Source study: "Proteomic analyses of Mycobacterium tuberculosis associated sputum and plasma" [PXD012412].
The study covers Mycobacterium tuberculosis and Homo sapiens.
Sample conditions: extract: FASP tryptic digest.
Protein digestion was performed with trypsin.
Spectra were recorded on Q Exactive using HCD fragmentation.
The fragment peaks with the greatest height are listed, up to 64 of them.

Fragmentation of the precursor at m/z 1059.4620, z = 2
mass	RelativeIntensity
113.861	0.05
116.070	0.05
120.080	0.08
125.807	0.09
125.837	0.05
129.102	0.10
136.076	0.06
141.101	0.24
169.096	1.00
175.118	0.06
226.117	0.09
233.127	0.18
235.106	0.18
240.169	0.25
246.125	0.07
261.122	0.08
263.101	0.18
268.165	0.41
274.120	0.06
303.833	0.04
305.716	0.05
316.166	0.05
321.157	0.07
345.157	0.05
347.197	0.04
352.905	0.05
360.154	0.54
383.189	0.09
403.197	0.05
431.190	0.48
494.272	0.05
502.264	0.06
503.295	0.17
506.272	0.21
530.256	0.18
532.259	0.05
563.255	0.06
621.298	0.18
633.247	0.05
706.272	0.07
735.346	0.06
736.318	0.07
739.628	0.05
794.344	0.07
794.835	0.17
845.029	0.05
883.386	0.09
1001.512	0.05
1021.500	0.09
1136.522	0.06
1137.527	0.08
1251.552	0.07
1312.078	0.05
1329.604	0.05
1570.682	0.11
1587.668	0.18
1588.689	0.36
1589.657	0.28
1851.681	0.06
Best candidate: DFPAVPYSGWDFNDGK(+72.02)CK - very low; alternatively DFPAVPYSGWDFNDGKCK(+72.02) - very low
Neutral mass: 2116.909 Da
Annotated peaks, assuming the first: immonium F = 120.080, y1-H2O = 129.102, immonium Y = 136.076, a2 = 235.106, b2 = 263.101, int PAV = 268.165, int FPA = 316.166, b3 = 360.154, a4 = 403.197, b4 = 431.190, a5 = 502.264, b5 = 530.256, y6 = 736.318, y13^2+ = 794.835, y7 = 883.386